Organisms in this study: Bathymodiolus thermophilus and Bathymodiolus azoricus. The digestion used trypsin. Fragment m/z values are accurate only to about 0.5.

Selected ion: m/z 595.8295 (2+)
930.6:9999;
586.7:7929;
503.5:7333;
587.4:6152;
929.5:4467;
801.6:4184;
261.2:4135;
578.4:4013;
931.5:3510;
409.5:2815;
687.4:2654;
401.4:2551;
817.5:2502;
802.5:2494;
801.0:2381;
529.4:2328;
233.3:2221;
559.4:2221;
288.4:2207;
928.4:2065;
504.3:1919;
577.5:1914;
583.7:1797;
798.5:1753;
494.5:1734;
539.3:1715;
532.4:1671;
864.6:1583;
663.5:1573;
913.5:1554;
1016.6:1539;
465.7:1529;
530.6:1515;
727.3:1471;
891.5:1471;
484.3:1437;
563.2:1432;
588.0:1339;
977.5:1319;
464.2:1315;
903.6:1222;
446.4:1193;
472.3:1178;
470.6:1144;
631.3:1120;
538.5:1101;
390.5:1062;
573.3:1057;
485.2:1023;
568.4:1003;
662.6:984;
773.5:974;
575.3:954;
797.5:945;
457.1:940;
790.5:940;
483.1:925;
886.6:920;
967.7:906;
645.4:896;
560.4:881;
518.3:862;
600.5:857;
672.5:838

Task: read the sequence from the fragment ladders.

Neutral mass 1189.644 Da (precursor m/z 595.8295, 2+).

The y ladder begins at 19.018 (water plus a proton) and is read from the C-terminus:
y2 288.4: +269.4 = a gap consistent with L/I + R
y4 529.4: +241.0 = a gap consistent with K/Q + L/I
y5 600.5: +71.1 = A
y6 687.4: +86.9 = S
y7 801.6: +114.2 = N
y8 930.6: +129.0 = E
Final y -> MH+: 260.1 = a gap consistent with E + M, or F + L/I, or L/I + M(+15.99), or P + Y

b ladder as read from the N-terminus, with a proton (1.007) as the base:
b2 261.2: +260.2 = a gap consistent with E + M, or F + L/I, or L/I + M(+15.99), or P + Y
b4 504.3: +243.1 = a gap consistent with D + K/Q, or E + N, or G + W, or R + S
b 790.5: +286.2 = residues left unassigned
b 903.6: +113.1 = L/I
b 1016.6: +113.0 = L/I
Delta (MH+ - H2O - last b): 156.0 = R

The complement of y 529.4 lies 128.2 from b 790.5: K/Q

So far the sequence reads [260.2 Da]ENSA(K/Q)LLR, with masses in place of the unread parts. L = Leu or Ile.

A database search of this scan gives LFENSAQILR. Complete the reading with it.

LF accounts for the 260.2 gap (calc. 260.152).
The whole peptide comes to 1189.646 Da, against 1189.644 measured.

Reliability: secure
Peaks accounted for: 930.6 [y8], 586.7 [p-H2O++], 801.6 [y7], 261.2 [b2], 931.5 [y8 iso1], 687.4 [y6], 401.4 [y3 or y7++], 802.5 [y7 iso1], 529.4 [y4], 233.3 [a2], 288.4 [y2], 504.3 [b4], 913.5 [y8-NH3], 1016.6 [b9], 903.6 [b8], 573.3 [b5-H2O], 790.5 [b7], 600.5 [y5]